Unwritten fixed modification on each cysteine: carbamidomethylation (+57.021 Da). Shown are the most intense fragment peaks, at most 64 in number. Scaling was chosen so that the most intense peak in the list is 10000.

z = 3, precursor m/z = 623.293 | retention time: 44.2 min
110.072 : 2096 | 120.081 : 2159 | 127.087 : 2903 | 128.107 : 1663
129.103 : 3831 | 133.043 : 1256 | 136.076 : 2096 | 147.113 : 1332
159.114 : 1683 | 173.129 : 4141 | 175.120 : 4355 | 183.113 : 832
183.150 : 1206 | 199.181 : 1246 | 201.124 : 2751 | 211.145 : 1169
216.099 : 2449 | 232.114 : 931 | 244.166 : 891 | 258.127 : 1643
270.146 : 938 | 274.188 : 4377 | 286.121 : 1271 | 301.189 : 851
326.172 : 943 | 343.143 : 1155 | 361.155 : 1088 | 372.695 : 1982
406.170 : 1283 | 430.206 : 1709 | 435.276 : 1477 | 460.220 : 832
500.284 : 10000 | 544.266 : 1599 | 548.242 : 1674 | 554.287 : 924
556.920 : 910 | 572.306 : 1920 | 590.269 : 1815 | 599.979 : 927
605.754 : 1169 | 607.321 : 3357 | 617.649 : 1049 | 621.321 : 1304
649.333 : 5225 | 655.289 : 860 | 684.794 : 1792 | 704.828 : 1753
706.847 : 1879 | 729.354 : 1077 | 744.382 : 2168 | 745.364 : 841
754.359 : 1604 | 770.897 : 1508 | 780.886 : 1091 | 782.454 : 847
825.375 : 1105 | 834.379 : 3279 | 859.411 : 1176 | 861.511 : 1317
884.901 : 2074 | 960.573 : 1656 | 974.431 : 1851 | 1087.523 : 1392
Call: VTCVVVDISQNDPEVR plus a calcium ion in place of two protons (+37.947 Da), site not determined, 0.90
Neutral mass: 1866.857 Da
Fragment annotation:
175.120	y1
274.188	y2
500.284	y4
729.354	y6
605.754	y10 2+
655.289	y11 2+
704.828	y12 2+
754.359	y13 2+
834.379	y14 2+
884.901	y15 2+
590.269	y15 3+
201.124	b2
361.155	b3
460.220	b4
825.375	y14-H2O 2+
183.113	b2-H2O
343.143	b3-H2O
173.129	a2
326.172	int. PEV
133.043	imm C(cam)

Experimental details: The sample analysed here came from Homo sapiens. Proteins were proteolysed with trypsin. The instrument was Q Exactive, and the fragmentation method was HCD.